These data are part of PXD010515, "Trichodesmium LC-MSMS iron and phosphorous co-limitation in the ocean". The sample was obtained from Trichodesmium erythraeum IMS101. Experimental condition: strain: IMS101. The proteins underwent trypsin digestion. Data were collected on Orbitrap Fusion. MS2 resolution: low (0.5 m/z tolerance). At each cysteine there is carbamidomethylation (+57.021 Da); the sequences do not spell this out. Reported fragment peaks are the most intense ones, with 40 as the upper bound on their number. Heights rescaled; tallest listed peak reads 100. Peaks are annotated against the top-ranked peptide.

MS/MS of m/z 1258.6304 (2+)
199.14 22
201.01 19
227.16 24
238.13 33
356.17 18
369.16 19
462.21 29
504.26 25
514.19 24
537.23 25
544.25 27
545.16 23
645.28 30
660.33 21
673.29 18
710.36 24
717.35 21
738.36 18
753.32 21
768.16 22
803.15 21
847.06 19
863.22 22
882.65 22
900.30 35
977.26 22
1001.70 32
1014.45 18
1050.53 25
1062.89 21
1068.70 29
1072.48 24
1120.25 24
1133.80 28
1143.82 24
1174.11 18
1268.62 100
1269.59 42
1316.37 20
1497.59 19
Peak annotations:
a2 199.14
b2 227.16
b5 514.19
b7-H2O 753.32
y7 900.30
y17^2+ or y8 1001.70
y9 1072.48
y11 1268.62
y11 13C 1269.59
First choice: LLAESQEYNSLPVATYQGIEYK
Match probability: 0.90
Alternatives: none
Chemical formula: C114H174N26O38 | Theoretical neutral mass: 2515.2482 Da | Precursor mass error: -0.8 ppm | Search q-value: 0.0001 | Source protein: tetrahydrofolate synthase (Tery_1603, Q115E2) | Position in protein: 221-242 | Precursor neutral mass: 2515.246 Da | Stretches of unproven order: A3-S5, Q6-L11, P12-V13, A14-T15, Y16-K22